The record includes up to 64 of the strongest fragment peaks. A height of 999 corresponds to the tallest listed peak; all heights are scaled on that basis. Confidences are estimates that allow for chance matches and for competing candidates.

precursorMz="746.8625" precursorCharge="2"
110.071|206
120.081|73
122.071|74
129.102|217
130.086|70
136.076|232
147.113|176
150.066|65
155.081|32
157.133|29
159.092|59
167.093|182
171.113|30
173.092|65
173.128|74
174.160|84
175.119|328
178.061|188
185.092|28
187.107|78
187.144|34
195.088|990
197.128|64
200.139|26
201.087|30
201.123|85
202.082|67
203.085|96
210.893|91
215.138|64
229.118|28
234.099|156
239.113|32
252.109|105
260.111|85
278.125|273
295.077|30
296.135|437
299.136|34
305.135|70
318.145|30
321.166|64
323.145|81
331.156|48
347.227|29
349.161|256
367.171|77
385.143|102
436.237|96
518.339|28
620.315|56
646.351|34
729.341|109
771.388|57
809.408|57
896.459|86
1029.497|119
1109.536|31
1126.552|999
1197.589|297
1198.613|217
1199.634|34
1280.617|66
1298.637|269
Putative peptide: GHTAPGYYSALAER
Match confidence: 99%
Also possible: none in contention
Modified residues: none; Molecular formula: C66H97N19O21; Theoretical neutral mass: 1491.7106 Da; Explained intensity: 60%; Order taken from the database: G1-H2, G6-Y7, S9-E13
Interpreted peaks:
110.071|206 (immonium H)
120.081|73 (n/a)
122.071|74 (n/a)
129.102|217 (n/a)
130.086|70 (n/a)
136.076|232 (immonium Y)
147.113|176 (n/a)
150.066|65 (n/a)
155.081|32 (internal PG)
157.133|29 (n/a)
159.092|59 (n/a)
167.093|182 (a2)
171.113|30 (n/a)
173.092|65 (internal TA)
173.128|74 (n/a)
174.160|84 (n/a)
175.119|328 (y1)
178.061|188 (n/a)
185.092|28 (n/a)
187.107|78 (n/a)
187.144|34 (n/a)
195.088|990 (b2)
197.128|64 (n/a)
200.139|26 (n/a)
201.087|30 (internal AE)
201.123|85 (n/a)
202.082|67 (n/a)
203.085|96 (n/a)
210.893|91 (n/a)
215.138|64 (n/a)
229.118|28 (n/a)
234.099|156 (n/a)
239.113|32 (internal HT)
252.109|105 (n/a)
260.111|85 (n/a)
278.125|273 (b3-H2O)
295.077|30 (n/a)
296.135|437 (b3)
299.136|34 (n/a)
305.135|70 (n/a)
318.145|30 (internal PGY)
321.166|64 (n/a)
323.145|81 (n/a)
331.156|48 (n/a)
347.227|29 (n/a)
349.161|256 (b4-H2O)
367.171|77 (b4)
385.143|102 (n/a)
436.237|96 (n/a)
518.339|28 (n/a)
620.315|56 (n/a)
646.351|34 (y6)
729.341|109 (n/a)
771.388|57 (n/a)
809.408|57 (y7)
896.459|86 (n/a)
1029.497|119 (y9)
1109.536|31 (n/a)
1126.552|999 (y10)
1197.589|297 (y11)
1198.613|217 (n/a)
1199.634|34 (n/a)
1280.617|66 (y12-H2O)
1298.637|269 (y12)

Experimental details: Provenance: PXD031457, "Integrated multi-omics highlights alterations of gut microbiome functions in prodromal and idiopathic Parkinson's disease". Multi-omics study (metagenomics, metatranscriptomics, metabolomics and metaproteomics) of fecal microbiomes from people with Parkinson's disease, people with idiopathic REM sleep behaviour disorder (a prodrome of Parkinson's disease) and healthy controls. These runs are label-free metaproteomics of stool samples, aimed at functional differences of the gut microbiome between the groups. Digested with trypsin. Instrument | Q Exactive HF.